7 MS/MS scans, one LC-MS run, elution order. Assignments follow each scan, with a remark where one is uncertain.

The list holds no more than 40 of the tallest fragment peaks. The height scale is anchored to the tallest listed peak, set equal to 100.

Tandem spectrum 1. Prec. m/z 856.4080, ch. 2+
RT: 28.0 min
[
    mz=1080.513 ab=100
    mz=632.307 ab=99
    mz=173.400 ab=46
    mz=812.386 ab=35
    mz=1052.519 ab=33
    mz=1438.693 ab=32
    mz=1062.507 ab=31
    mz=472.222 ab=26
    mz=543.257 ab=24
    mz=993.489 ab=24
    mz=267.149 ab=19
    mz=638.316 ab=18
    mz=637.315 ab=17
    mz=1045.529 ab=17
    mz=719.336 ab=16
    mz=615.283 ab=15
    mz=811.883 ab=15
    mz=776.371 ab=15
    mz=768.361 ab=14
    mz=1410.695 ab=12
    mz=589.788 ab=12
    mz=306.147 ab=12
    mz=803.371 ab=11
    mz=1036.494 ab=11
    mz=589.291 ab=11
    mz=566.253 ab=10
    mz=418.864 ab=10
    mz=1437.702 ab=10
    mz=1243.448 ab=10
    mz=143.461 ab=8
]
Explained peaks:
m/z 632.307: y6
m/z 719.336: y7 +S
m/z 637.315: b5
m/z 993.489: b9
m/z 1080.513: b10 +S
m/z 589.291: b11++ +P
m/z 1437.702: b13 +PY
m/z 776.371: b14++ +N
m/z 811.883: b15++ +A
m/z 615.283: y6-NH3
m/z 803.371: b7-H2O
m/z 1062.507: b10-H2O
m/z 267.149: a2
m/z 1052.519: a10
m/z 472.222: internal PPYN
m/z 543.257: internal PPYNA
m/z 589.788: b11++ isotope
Sequence: FFEGRPSATSPPYNAA [90%]

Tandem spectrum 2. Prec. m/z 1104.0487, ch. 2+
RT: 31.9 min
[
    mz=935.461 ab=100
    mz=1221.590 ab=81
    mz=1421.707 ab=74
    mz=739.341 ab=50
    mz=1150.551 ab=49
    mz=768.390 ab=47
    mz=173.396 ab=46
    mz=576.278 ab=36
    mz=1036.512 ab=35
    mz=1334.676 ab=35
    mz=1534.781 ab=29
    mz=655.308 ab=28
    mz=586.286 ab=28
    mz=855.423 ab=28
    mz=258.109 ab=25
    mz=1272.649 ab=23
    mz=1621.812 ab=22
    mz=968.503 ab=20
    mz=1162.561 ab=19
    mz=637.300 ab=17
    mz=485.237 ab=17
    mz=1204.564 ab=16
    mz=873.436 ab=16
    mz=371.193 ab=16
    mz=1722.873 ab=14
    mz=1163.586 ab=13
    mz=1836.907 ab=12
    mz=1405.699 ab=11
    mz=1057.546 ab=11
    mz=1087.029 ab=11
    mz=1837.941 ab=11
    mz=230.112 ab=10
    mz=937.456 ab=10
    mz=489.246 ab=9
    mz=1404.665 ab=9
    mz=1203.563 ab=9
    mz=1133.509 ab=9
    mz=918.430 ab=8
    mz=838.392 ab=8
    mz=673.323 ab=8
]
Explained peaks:
m/z 489.246: y4
m/z 576.278: y5 +S
m/z 739.341: y6 +Y
m/z 935.461: y8 +PV
m/z 1036.512: y9 +T
m/z 1150.551: y10 +N
m/z 1221.590: y11 +A
m/z 1334.676: y12 +L
m/z 1421.707: y13 +S
m/z 1534.781: y14 +L
m/z 1621.812: y15 +S
m/z 1722.873: y16 +T
m/z 1836.907: y17 +N
m/z 258.109: b2 +(+57.02)-AE
m/z 371.193: b3 +L
m/z 485.237: b4 +N
m/z 586.286: b5 +T
m/z 673.323: b6 +S
m/z 873.436: b8 +LS
m/z 1057.546: b10 +LA
m/z 1272.649: b12 +NT
m/z 918.430: y8-NH3
m/z 1204.564: y11-NH3
m/z 1404.665: y13-NH3
m/z 655.308: b6-H2O
m/z 768.390: b7-H2O
m/z 855.423: b8-H2O
m/z 968.503: b9-H2O
m/z 230.112: a2
Sequence: (+57.02)-AELNTSLSLANTPVYSNNNK [70%]

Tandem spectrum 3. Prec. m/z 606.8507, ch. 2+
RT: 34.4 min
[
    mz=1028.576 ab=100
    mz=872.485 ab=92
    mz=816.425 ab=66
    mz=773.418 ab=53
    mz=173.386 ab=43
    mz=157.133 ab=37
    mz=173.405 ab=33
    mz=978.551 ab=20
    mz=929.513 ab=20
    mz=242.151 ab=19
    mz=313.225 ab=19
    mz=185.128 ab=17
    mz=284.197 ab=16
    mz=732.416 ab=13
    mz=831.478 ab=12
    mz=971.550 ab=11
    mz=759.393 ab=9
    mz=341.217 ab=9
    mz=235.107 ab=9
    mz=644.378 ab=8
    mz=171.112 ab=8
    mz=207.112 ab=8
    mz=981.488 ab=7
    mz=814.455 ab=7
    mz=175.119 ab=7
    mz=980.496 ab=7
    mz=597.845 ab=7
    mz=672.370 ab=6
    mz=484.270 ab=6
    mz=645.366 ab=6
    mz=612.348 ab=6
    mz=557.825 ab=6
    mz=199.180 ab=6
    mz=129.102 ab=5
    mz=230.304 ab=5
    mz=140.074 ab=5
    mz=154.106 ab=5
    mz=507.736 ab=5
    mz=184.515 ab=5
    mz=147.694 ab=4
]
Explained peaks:
m/z 175.119: y1 +R
m/z 644.378: y5
m/z 773.418: y6 +Q(+0.98)
m/z 872.485: y7 +V
m/z 971.550: y8 +V
m/z 1028.576: y9 +G
m/z 185.128: b2 +AI
m/z 242.151: b3 +G
m/z 341.217: b4 +V
m/z 157.133: a2
m/z 313.225: a4
m/z 597.845: parent-H2O++
m/z 171.112: internal IG
Sequence: AIGVVQ(+0.98)DLIQR [70%]; AIGVVQDLIQ(+0.98)R [25%]
The doubt is over which residue is modified.

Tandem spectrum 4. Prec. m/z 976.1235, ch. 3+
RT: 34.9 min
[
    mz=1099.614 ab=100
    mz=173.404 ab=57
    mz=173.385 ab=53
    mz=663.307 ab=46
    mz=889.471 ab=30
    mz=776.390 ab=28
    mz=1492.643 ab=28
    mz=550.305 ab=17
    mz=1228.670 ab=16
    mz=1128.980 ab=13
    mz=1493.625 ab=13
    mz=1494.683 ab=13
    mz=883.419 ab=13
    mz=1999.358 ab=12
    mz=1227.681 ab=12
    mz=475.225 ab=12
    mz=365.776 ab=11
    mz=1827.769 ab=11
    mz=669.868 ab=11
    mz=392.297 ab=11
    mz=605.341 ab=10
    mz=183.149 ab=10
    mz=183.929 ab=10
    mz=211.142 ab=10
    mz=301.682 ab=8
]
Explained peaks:
m/z 475.225: y4
m/z 663.307: y6 +ST
m/z 776.390: y7 +L
m/z 889.471: y8 +L
m/z 1099.614: y10 +PI
m/z 550.305: y10++
m/z 1228.670: y11 +Q(+0.98)
m/z 1827.769: b17
m/z 183.149: internal PI-CO
m/z 211.142: internal PI
Sequence: FSPTTTLSNC(+57.02)AM(+15.99)N(+0.98)GAQQ(+0.98)PILLSTDQGR [15%]; FSPTTTLSN(+0.98)C(+57.02)AM(+15.99)N(+0.98)GAQQPILLSTDQGR [15%]; FSPTTTLSNC(+57.02)AM(+15.99)N(+0.98)GAQ(+0.98)QPILLSTDQGR [15%]
The doubt is over which residue is modified.

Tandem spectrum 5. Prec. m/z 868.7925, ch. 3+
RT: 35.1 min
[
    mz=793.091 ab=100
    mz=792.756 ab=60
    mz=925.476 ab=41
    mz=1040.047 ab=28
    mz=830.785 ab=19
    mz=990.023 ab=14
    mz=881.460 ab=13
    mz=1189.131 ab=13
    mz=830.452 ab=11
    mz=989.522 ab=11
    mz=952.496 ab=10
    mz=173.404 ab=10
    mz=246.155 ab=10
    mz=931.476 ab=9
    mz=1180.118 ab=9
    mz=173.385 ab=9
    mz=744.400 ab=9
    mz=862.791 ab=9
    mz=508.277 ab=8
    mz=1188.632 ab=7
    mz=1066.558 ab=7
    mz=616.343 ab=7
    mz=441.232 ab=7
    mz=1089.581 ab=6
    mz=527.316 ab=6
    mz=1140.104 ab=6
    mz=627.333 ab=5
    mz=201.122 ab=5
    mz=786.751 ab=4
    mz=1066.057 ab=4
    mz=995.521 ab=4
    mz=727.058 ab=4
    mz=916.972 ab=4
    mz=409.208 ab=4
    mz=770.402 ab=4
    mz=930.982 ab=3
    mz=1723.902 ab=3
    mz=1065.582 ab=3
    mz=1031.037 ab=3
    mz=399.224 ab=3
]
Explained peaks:
m/z 246.155: y2 +AR
m/z 616.343: y6
m/z 744.400: y7 +Q
m/z 881.460: y8 +H
m/z 441.232: y8++
m/z 952.496: y9 +A
m/z 1065.582: y10 +L
m/z 925.476: y17++
m/z 989.522: y18++ +K
m/z 1040.047: y19++ +T
m/z 1089.581: y20++ +V
m/z 1140.104: y21++ +T
m/z 1188.632: y22++ +P
m/z 792.756: y22+++
m/z 830.452: y23+++ +L
m/z 627.333: b6
m/z 770.402: b14++
m/z 1723.902: b16 +LA
m/z 930.982: b17++ +H
m/z 1066.057: b20++ +QAA
m/z 1180.118: b22++ +VE
m/z 1031.037: y19-H2O++
m/z 409.208: b4-H2O
m/z 508.277: b5-H2O
m/z 201.122: a2
m/z 862.791: parent-H2O+++
m/z 399.224: internal PTVT
m/z 527.316: internal PTVTK
m/z 793.091: y22+++ isotope
m/z 830.785: y23+++ isotope
m/z 990.023: y18++ isotope
m/z 1066.558: b20++ isotope
m/z 1189.131: y22++ isotope
Sequence: N(+0.98)LPTVTKPTSQLEELAHQAAVEAR [95%]

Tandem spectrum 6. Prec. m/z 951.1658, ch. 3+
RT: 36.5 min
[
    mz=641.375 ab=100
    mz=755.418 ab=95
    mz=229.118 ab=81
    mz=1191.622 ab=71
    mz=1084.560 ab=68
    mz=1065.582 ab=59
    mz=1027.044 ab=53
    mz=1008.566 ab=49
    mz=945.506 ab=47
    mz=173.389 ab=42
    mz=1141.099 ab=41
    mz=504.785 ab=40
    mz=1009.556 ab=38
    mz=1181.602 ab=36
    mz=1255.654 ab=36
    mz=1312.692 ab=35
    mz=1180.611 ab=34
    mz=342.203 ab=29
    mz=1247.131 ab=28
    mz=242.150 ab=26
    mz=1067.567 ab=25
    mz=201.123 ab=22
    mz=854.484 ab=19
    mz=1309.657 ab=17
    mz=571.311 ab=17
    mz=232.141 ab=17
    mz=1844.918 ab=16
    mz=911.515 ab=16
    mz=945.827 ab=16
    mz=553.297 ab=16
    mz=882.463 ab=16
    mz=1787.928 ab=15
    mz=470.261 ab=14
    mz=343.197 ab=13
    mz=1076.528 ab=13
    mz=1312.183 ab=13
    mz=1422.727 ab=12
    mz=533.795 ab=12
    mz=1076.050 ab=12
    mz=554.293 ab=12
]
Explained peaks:
m/z 232.141: y2 +GR
m/z 641.375: y6
m/z 755.418: y7 +N
m/z 854.484: y8 +V
m/z 911.515: y9 +G
m/z 1008.566: y10 +P
m/z 504.785: y10++
m/z 1065.582: y11 +G
m/z 1180.611: y12 +D
m/z 1309.657: y13 +Q(+0.98)
m/z 1422.727: y14 +L
m/z 945.506: y18++
m/z 1027.044: y19++ +Y
m/z 1084.560: y20++ +D
m/z 1141.099: y21++ +I
m/z 1191.622: y22++ +T
m/z 1255.654: y23++ +Q
m/z 1312.183: y24++ +I
m/z 229.118: b2 +VE
m/z 342.203: b3 +I
m/z 470.261: b4 +Q
m/z 571.311: b5 +T
m/z 1076.050: y20-NH3++
m/z 1247.131: y23-NH3++
m/z 553.297: b5-H2O
m/z 201.123: a2
m/z 242.150: internal IQ
m/z 343.197: internal IQT
m/z 1312.692: y24++ isotope
Sequence: VEIQTIDYPKLELQ(+0.98)DGPGVNPVNVGR [95%]

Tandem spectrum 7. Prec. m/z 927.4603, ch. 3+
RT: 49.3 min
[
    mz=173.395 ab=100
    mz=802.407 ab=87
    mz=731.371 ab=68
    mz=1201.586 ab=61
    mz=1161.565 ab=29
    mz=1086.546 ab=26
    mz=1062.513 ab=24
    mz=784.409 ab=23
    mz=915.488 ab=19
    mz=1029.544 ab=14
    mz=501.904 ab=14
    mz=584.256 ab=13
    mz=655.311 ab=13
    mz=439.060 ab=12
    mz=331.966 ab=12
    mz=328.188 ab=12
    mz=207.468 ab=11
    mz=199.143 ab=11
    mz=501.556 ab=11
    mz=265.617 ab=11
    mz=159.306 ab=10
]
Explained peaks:
m/z 731.371: y7
m/z 802.407: y8 +A
m/z 915.488: y9 +I
m/z 1029.544: y11 +GG
m/z 1086.546: y12 +G
m/z 1201.586: y13 +D
m/z 199.143: b2 +VV
m/z 328.188: b3 +E
m/z 784.409: b7
m/z 1062.513: b9 +YD
m/z 1161.565: b10 +V
Sequence: VVELDEVYDVFATVDGGGIAGQ(+0.98)ADAIR [80%]

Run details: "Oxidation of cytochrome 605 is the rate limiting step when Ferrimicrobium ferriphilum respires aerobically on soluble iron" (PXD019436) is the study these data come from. Species: Ferrimicrobium acidiphilum DSM 19497. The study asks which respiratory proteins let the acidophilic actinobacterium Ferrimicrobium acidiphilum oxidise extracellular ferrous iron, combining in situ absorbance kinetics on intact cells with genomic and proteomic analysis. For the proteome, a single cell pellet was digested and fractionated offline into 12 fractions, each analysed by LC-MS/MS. Cells lysed in 1% SDS with sonication, reduced with TCEP, alkylated with iodoacetamide, chloroform-methanol precipitated, trypsin digested, SepPak cleaned, basic reverse phase fractionated into 12 fractions; nano C18 LC on Orbitrap Fusion, DDA HCD. Sample details: run type: fraction series; strain: DSM 19497; material: cells; fraction: basic reverse phase fraction 10. Protease: trypsin. Fragmentation: HCD; instrument: Orbitrap Fusion.